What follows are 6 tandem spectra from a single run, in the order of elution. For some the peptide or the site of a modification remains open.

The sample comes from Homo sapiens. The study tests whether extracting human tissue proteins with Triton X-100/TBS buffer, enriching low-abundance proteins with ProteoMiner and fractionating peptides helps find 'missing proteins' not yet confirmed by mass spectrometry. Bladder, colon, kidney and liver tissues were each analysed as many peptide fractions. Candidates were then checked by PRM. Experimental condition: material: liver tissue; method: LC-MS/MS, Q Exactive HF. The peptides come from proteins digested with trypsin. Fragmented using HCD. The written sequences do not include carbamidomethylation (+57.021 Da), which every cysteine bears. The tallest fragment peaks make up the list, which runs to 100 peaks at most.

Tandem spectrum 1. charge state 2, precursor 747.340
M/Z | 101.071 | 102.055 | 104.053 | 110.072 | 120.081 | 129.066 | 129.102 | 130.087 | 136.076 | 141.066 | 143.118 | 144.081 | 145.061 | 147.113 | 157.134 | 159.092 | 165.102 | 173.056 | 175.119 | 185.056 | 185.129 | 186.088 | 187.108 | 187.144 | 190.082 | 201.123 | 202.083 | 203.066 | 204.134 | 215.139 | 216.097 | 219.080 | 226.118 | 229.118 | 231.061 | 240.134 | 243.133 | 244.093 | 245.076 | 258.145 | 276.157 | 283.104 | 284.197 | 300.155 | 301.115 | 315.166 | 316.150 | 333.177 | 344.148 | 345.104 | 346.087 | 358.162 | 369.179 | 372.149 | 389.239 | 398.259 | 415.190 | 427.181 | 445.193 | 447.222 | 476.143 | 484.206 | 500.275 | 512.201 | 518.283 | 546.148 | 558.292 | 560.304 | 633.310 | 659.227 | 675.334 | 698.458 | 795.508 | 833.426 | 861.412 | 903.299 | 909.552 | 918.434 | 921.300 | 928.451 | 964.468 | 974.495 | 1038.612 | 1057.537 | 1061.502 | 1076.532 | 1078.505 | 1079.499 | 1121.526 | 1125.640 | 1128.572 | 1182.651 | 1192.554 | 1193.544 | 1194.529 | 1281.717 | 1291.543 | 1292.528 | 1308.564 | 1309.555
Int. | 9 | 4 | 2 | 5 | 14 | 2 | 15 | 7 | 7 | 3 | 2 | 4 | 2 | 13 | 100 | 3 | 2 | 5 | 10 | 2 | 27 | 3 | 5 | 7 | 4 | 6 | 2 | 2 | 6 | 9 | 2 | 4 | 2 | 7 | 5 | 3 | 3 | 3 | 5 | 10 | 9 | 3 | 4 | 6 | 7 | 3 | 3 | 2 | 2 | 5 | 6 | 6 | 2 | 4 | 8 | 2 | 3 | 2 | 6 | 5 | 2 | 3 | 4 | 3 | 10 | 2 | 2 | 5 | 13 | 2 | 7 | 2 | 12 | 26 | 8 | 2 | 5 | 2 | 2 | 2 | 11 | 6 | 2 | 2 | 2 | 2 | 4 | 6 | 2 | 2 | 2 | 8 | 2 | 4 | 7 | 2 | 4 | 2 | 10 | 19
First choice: AIDDN[+0.9840]MSLDEIEK (0.98)
Labelled peaks:
* 157.134 = a2
* 185.129 = b2
* 833.426 = y7
* 1309.555 = y11
* 129.102 = y1-18
* 633.310 = y5
* 147.113 = y1
* 964.468 = y8
* 518.283 = y4
* 258.145 = y2-18
* 276.157 = y2
* 215.139 = int EI-28
* 389.239 = y3
* 229.118 = int ID
* 1194.529 = y10
* 130.087 = y1-17
* 445.193 = int SLDE
* 1079.499 = y9
* 346.087 = int DDN[+0.9840]
* 358.162 = int LDE
* 300.155 = b3
* 201.123 = int SL
* 231.061 = int DD
* 245.076 = int DE
* 102.055 = imm. E
* 1291.543 = y11-18
* 500.275 = y4-18
* 219.080 = int MS
* 512.201 = b5-18
* 415.190 = b4
* 316.150 = int SLD
* 243.133 = int EI
* 104.053 = imm. M
* 1292.528 = y11-17
* 203.066 = int DD-28
* 344.148 = int IDD
* 1061.502 = y9-18

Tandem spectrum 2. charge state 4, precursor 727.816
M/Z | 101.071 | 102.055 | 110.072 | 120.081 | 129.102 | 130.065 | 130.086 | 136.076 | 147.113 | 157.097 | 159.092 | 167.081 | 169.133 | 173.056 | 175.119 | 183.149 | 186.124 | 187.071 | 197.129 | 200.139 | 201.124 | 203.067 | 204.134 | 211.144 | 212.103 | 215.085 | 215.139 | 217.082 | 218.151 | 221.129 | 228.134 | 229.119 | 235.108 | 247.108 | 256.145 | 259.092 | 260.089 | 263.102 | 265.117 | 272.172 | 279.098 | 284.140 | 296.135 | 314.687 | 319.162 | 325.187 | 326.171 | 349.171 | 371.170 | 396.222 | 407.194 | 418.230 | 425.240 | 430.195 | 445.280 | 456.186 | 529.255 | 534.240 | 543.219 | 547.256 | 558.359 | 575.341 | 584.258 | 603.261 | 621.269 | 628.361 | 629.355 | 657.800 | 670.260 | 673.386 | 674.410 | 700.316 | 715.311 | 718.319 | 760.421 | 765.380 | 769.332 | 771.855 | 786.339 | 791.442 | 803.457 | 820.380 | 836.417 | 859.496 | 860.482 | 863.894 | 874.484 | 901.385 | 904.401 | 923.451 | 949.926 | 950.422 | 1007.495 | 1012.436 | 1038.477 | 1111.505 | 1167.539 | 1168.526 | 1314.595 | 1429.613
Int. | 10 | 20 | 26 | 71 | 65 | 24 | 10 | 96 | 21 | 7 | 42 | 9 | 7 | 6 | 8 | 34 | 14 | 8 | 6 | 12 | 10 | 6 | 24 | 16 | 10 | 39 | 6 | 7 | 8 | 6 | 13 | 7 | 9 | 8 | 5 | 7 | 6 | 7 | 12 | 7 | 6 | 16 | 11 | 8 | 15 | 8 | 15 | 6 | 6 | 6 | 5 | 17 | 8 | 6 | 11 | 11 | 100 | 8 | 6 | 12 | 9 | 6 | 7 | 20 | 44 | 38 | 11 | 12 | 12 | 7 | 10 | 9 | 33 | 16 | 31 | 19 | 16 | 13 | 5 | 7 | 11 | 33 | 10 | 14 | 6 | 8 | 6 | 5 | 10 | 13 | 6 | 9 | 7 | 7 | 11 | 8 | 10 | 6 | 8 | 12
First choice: [+42.0106]-MM[+15.9949]YGVSPWGDSPIDFEDSAHVPCPR (0.50); alternatively [+42.0106]-M[+15.9949]MYGVSPWGDSPIDFEDSAHVPCPR (0.45)
Positional isomers that this scan does not fully resolve.
Labelled peaks for the leading candidate:
* 529.255 = y4
* 136.076 = imm. Y
* 120.081 = imm. F
* 159.092 = imm. W
* 715.311 = y12^2+
* 820.380 = y14^2+
* 110.072 = imm. H
* 102.055 = imm. E
* 765.380 = y6
* 326.171 = int PID
* 923.451 = y8
* 771.855 = y13^2+
* 547.256 = y14^3+
* 1429.613 = y12
* 657.800 = y11^2+
* 296.135 = int SAH
* 1038.477 = y9
* 456.186 = int PWGD
* 1167.539 = y10
* 836.417 = y7
* 950.422 = y17^2+ isotope
* 175.119 = y1
* 863.894 = y15^2+
* 1314.595 = y11
* 584.258 = y10^2+
* 272.172 = y2
* 949.926 = y17^2+
* 371.170 = int SPW
* 260.089 = int GDS
* 543.219 = int PWGDS
* 407.194 = int YGVS

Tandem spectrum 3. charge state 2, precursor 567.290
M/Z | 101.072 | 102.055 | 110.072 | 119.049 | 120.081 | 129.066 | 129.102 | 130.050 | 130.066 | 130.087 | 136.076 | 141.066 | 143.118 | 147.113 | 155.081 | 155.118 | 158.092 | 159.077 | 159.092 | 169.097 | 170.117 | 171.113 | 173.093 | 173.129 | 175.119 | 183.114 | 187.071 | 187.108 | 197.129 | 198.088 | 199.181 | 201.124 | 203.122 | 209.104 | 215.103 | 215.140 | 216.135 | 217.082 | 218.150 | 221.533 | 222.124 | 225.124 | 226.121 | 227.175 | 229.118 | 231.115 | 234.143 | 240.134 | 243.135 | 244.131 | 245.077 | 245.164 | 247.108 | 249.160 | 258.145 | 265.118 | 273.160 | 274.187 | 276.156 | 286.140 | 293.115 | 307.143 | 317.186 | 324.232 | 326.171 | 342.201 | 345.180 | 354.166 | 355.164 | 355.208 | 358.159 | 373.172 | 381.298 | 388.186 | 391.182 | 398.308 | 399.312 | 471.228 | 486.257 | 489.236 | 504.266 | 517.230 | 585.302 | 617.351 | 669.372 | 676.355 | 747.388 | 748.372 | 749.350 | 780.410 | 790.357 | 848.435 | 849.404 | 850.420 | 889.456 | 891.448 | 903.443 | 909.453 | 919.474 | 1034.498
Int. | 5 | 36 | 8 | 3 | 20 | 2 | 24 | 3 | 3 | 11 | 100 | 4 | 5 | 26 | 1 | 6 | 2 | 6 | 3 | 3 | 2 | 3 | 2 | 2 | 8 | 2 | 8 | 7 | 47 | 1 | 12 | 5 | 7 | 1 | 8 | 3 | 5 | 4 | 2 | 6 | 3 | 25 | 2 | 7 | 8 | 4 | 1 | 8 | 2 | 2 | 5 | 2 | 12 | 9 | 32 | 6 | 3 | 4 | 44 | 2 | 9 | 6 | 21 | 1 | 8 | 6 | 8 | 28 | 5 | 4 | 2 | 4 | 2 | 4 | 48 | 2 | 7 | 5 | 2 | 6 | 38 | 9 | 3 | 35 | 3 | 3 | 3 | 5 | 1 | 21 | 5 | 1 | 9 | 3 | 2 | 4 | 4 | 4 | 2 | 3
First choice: [-17.0265]-QLEYLIDEK (0.99)
Labelled peaks:
* 136.076 = imm. Y
* 391.182 = y3
* 197.129 = a2
* 276.156 = y2
* 504.266 = y4
* 102.055 = imm. E
* 617.351 = y5
* 258.145 = y2-18
* 354.166 = b3
* 147.113 = y1
* 225.124 = b2
* 129.102 = y1-18
* 780.410 = y6
* 199.181 = int LI-28
* 130.087 = y1-17
* 517.230 = b4
* 293.115 = int EY
* 326.171 = a3
* 229.118 = int ID
* 227.175 = int LI
* 489.236 = a4
* 342.201 = int LID
* 265.118 = int EY-28
* 201.124 = int ID-28
* 101.072 = imm. Q
* 245.077 = int DE
* 891.448 = y7-18
* 373.172 = y3-18
* 217.082 = int DE-28
* 909.453 = y7
* 215.140 = int LE-28
* 358.159 = int IDE
* 486.257 = y4-18
* 243.135 = int LE

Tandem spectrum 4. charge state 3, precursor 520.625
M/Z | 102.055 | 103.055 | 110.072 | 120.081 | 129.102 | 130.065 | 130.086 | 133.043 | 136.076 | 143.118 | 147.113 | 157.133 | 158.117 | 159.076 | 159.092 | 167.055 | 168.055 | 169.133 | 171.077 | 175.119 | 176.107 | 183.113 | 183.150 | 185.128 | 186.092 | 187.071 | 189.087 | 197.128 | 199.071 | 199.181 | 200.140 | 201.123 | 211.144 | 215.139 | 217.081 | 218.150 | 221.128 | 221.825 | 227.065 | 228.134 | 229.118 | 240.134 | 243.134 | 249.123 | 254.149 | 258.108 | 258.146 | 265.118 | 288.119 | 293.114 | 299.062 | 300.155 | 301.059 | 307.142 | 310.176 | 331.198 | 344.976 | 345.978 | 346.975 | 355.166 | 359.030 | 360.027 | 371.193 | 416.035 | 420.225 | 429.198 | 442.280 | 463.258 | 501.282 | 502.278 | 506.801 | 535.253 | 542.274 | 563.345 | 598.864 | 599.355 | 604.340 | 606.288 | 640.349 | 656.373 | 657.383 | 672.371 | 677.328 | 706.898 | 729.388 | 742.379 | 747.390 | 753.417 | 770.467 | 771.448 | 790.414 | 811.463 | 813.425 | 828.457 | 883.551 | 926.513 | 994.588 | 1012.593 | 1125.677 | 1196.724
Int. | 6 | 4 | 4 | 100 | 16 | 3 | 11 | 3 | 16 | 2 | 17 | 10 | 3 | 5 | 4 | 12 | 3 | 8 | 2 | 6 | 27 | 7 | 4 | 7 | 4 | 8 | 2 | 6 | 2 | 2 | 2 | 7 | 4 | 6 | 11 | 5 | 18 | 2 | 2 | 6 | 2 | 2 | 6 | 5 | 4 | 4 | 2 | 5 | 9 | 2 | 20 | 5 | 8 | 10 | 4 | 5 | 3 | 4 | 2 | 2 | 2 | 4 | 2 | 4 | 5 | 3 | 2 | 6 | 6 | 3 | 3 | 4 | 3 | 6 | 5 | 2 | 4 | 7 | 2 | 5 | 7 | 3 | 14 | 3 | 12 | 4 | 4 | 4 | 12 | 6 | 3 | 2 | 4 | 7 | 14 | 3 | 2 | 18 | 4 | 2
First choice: FTDALELLRPWAK (0.99)
Labelled peaks:
* 120.081 = imm. F
* 221.128 = a2
* 1012.593 = y8
* 147.113 = y1
* 129.102 = y1-18
* 883.551 = y7
* 770.467 = y6
* 130.086 = y1-17
* 288.119 = int TDA
* 201.123 = y2-17
* 657.383 = y5
* 102.055 = imm. E
* 501.282 = y4
* 563.345 = y9^2+
* 300.155 = int DAL
* 656.373 = y11^2+
* 218.150 = y2
* 249.123 = b2
* 598.864 = y10^2+
* 159.092 = imm. W
* 1125.677 = y9
* 706.898 = y12^2+
* 506.801 = y8^2+
* 429.198 = int DALE
* 1196.724 = y10
* 200.140 = y2-18
* 994.588 = y8-18
* 442.280 = y7^2+
Likely co-fragmented peptide: EKDILTAIAADLCK [z=3] - b2 258.146, y2 307.142, y3 420.225, y4 535.253, y5 606.288, y6 677.328, y7 790.414

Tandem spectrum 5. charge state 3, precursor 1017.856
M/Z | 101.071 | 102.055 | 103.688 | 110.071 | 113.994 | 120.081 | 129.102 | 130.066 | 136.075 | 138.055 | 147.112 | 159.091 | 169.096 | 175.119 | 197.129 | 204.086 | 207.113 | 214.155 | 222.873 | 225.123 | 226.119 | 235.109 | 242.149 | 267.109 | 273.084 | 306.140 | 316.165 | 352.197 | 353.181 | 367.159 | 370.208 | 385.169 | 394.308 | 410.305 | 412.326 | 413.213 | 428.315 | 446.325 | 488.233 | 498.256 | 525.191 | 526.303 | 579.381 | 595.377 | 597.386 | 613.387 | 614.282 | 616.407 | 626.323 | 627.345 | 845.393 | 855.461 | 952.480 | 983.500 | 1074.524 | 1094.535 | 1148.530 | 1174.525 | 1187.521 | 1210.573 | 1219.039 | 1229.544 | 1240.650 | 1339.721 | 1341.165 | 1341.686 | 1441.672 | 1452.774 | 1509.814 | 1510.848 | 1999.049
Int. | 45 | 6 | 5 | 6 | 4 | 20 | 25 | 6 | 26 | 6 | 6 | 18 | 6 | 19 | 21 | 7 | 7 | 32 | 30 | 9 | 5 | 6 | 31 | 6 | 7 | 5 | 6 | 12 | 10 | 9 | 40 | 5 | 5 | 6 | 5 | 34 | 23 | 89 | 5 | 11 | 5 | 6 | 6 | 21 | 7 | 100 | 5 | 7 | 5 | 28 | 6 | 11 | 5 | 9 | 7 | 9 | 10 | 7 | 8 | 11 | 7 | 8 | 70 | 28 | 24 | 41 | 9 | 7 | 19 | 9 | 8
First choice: QLQPASELWSSDGAAGLVGSLQEVTIHEK via the M+1 peak (0.90)
Labelled peaks:
* 1240.650 = y11
* 101.071 = a1
* 370.208 = b3
* 413.213 = y3
* 214.155 = a2
* 242.149 = b2
* 1339.721 = y12
* 627.345 = y5
* 129.102 = y1-18
* 1341.165 = y26^2+
* 1509.814 = y14
* 159.091 = imm. W
* 352.197 = b3-18
* 1210.573 = b11-17
* 498.256 = int PASEL
* 855.461 = y7
* 353.181 = b3-17
* 983.500 = y8
* 225.123 = b2-17
* 207.113 = y3^2+
* 110.071 = imm. H
* 147.112 = y1
* 169.096 = int PA
* 102.055 = imm. E
* 267.109 = int HE
* 130.066 = y2-17^2+
* 526.303 = y4
* 385.169 = int PASE
* 226.119 = int QP

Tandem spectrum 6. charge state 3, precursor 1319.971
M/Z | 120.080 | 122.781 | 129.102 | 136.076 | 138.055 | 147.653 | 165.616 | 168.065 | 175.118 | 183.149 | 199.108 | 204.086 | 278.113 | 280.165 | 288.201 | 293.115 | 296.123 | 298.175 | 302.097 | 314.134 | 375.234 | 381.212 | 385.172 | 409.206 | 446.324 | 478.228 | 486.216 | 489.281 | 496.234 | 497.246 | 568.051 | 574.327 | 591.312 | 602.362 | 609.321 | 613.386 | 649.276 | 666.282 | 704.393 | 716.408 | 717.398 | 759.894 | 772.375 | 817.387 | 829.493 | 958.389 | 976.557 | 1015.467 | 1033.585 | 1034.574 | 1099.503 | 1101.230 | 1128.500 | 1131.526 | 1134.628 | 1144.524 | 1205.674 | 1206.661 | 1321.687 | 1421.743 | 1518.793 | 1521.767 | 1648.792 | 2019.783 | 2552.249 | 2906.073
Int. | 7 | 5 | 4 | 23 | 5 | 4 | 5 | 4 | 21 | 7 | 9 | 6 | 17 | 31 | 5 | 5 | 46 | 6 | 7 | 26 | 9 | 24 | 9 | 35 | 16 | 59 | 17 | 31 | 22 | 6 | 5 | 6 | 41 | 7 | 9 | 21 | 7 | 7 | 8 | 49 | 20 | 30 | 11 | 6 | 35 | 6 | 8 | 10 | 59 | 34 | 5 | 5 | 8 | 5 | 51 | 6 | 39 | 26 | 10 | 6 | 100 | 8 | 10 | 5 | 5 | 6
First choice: [+42.0106]-ESPLSLYNEELVSMNVQGDYEPTDATGFININSLR (0.90)
Labelled peaks:
* 1518.793 = y14
* 478.228 = int SLYN
* 1033.585 = y9
* 1134.628 = y10
* 716.408 = y6
* 296.123 = int PTD-18
* 1205.674 = y11
* 829.493 = y7
* 280.165 = int SPL-18
* 489.281 = y4
* 759.894 = y14^2+
* 314.134 = int PTD
* 136.076 = imm. Y
* 175.118 = y1
* 486.216 = int NEEL
* 278.113 = int YN
* 375.234 = y3
* 385.172 = int PTDA
* 199.108 = int PT
* 976.557 = y8
* 120.080 = imm. F
* 602.362 = y5
* 1421.743 = y13
* 298.175 = int SPL
* 574.327 = int PLSLY
* 288.201 = y2
* 293.115 = int YE